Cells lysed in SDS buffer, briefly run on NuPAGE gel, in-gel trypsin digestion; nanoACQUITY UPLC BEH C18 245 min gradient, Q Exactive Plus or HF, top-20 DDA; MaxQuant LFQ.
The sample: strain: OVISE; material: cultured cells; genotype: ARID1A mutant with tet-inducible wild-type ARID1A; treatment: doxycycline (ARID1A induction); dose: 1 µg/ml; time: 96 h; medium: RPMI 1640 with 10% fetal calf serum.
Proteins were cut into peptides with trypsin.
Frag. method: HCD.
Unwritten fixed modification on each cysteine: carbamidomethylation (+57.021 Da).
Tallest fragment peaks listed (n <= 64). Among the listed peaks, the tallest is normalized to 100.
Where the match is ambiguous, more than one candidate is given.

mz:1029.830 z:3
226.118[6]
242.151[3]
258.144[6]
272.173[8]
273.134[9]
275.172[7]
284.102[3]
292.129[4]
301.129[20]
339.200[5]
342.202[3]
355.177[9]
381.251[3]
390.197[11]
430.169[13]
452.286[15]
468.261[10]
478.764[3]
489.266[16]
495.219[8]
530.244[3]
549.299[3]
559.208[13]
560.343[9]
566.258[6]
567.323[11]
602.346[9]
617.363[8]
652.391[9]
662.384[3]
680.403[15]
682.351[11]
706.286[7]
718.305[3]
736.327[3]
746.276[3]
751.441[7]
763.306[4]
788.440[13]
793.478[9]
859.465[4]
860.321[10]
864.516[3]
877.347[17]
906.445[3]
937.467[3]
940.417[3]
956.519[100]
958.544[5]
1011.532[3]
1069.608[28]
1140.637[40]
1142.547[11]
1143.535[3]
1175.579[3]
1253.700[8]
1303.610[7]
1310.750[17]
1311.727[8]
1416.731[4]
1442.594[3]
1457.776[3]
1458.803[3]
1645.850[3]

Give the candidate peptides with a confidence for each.
- NWEEFGNPDGPQATSFGIALPAWIVDQK (99%)

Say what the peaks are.
y2 (275.17), y3 (390.20), y4 (489.27), y5 (602.35), y6 (788.44), y7 (859.47), y8 (956.52), y8^2+ (478.76), y9 (1069.61), y10 (1140.64), y12 (1310.75), b2 (301.13), b3 (430.17), b4 (559.21), b5 (706.29), b6 (763.31), b7 (877.35), b13 (1442.59), y2-NH3 (258.14), b2-NH3 (284.10), b6-NH3 (746.28), b7-NH3 (860.32), a2 (273.13), PQ internal (226.12), GIA internal (242.15), SFG internal (292.13), PAW internal (355.18), LPAW internal (468.26), PDGPQ internal (495.22), PDGPQA internal (566.26), PAWIVD internal (682.35)

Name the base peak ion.
That's y8 at m/z 956.519, in other words the last 8 residues (PAWIVDQK), charge 1+.